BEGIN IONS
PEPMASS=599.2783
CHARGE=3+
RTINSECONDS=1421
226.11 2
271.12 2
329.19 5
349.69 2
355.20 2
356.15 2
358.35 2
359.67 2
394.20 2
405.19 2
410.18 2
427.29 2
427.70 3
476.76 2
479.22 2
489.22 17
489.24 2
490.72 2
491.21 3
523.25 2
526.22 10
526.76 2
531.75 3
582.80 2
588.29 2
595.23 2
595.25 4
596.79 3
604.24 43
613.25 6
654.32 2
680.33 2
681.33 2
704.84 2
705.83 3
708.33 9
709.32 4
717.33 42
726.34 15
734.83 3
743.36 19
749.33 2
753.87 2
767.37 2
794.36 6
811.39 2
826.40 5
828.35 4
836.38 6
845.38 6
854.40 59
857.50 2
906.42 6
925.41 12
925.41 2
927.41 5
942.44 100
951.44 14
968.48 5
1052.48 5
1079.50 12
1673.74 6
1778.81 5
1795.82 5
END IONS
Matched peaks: 329.19 [y3 +GPR], 489.22 [y4 +C(+57.02)], 604.24 [y5 +D], 717.33 [y6 +L], 845.38 [y7 +Q], 942.44 [y8 +P], 753.87 [y13^2], 811.39 [y14^2 +D], 526.22 [b5], 613.25 [b6 +S], 726.34 [b7 +L], 854.40 [b8 +Q], 427.70 [b8^2], 951.44 [b9 +P], 1079.50 [b10 +Q], 596.79 [b11^2 +L], 654.32 [b12^2 +D], 828.35 [y7-NH3], 925.41 [y8-NH3], 1052.48 [y9-H2O], 595.25 [b6-H2O], 708.33 [b7-H2O], 836.38 [b8-H2O], 531.75 [b10-NH3^2], 588.29 [b11-NH3^2], 826.40 [a8], 1795.82 [p]
Top candidate: SSDVHSLQPQLDC(+57.02)GPR
ID confidence: 0.99
Monoisotopic mass: 1794.8319 Da
Precursor mass error: -10.5 ppm
Bonds covered: 11 of 15
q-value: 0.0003
From protein: Pancreatic secretory granule membrane major glycoprotein GP2 (GP2, P55259)
Position in protein: 217-232
Observed mass: 1794.813 Da

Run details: The digestion used trypsin.